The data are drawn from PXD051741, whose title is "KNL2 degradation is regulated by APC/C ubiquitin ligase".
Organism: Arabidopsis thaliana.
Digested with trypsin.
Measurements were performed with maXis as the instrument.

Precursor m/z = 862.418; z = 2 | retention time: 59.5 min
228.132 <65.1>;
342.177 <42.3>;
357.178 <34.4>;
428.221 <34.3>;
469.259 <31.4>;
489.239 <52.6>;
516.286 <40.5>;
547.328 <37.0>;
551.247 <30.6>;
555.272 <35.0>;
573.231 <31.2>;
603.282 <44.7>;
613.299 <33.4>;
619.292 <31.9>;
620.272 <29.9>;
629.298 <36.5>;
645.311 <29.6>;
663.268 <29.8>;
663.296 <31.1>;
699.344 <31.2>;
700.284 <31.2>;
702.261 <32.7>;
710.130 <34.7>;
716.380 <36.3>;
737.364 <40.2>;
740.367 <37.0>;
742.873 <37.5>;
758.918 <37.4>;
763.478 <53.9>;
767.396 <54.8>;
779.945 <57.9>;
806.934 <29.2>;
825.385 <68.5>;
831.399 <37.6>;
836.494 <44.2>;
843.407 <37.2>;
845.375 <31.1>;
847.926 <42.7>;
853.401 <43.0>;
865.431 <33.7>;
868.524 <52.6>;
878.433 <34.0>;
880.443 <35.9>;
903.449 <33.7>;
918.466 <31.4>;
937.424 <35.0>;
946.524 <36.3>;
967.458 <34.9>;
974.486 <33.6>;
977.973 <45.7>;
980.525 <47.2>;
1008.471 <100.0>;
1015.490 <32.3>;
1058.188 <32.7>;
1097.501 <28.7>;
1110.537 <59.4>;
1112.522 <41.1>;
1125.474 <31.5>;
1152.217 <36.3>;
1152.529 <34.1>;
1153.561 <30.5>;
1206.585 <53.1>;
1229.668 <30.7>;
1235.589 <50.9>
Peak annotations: 937.42 y9, 1008.47 y10, 1235.59 y12, 228.13 b2, 342.18 b3, 489.24 b4, 603.28 b5, 716.38 b6, 699.34 b6-NH3, 853.40 p-H2O 2+
Putative peptide: NLNFNIADAFGVDGEK (90%)
Elemental formula: C76H114N20O26 | Intensity explained: 20% | Cleavages seen: 6 of 15 | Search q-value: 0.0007 | Order not fixed by the main ion series: N1-L2, D8-K16